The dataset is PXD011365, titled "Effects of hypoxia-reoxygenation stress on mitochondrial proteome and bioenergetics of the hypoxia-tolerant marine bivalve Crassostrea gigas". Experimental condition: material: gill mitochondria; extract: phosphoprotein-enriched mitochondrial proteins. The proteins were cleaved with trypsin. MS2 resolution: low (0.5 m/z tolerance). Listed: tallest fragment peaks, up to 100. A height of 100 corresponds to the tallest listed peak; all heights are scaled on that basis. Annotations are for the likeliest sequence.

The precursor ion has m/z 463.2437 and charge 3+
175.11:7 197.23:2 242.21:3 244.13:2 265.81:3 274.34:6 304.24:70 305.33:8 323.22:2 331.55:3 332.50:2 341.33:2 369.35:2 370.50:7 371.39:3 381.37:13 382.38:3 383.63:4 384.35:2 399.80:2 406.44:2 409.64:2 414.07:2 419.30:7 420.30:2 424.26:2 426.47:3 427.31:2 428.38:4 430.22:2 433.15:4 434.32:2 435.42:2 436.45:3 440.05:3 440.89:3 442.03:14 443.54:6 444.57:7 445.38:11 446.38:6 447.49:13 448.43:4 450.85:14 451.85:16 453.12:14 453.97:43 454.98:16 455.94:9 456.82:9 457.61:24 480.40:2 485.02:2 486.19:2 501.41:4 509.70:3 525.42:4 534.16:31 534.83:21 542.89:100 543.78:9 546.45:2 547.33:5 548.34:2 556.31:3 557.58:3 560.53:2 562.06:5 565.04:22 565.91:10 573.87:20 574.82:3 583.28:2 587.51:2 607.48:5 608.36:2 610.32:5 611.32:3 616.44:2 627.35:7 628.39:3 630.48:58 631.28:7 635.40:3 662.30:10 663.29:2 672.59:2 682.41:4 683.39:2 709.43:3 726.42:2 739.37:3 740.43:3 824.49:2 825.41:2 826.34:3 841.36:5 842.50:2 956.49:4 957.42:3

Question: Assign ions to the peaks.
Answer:
175.11,y1 +R
304.24,y2 +E
419.30,y3 +D
547.33,y4 +K
662.30,y5 +D
381.37,y6²⁺ +V
573.87,y9²⁺ +QQE
630.48,y10²⁺ +I
242.21,b2 +KI
627.35,b5 +QQE
726.42,b6 +V
542.89,b9²⁺ +DKD
565.04,y9-H2O²⁺
534.16,b9-H2O²⁺
457.61,p-H2O³⁺
420.30,y3 M+1
548.34,y4 M+1
628.39,b5 M+1
663.29,y5 M+1

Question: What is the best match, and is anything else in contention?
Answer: {"KIQQEVDKDER": "high, 99%"}

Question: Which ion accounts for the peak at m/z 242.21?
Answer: mz=242.21; ion=b2; description=the first 2 residues (KI), charge 1+

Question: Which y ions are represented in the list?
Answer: y1, y2, y3, y4, y5, y6, y9 and y10.

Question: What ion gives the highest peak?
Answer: Identity of m/z 542.89: b9²⁺ - the first 9 residues (KIQQEVDKD), charge 2+.

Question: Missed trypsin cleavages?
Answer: Missed cleavage count: 2; located after K1 and K8.